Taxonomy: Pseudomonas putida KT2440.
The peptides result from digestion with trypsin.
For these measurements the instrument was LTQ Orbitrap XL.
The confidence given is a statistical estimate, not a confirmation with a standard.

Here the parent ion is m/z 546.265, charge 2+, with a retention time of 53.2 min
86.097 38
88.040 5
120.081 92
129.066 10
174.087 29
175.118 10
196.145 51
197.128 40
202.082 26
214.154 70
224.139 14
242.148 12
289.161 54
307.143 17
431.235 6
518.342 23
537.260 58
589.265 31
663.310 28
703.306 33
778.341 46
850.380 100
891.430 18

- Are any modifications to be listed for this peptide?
  No reportable modification.

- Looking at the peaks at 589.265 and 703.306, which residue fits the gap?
  Gap: 114.041 | Match: asparagine (N) | Residue mass: 114.043

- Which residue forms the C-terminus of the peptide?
  It is arginine (R).

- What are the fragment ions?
  y1: 175.118
y2: 289.161
y5: 589.265
y6: 703.306
y7: 850.380
b2: 242.148
b2-18: 224.139
a2: 214.154
precursor-18^2+: 537.260
L/I immonium: 86.097
D immonium: 88.040
F immonium: 120.081

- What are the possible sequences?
  QIFNGQDNR
Conf.: almost certain

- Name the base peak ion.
  The signal at m/z 850.380 corresponds to y7, namely the last 7 residues (FNGQDNR), charge 1+.

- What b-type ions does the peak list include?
  b2.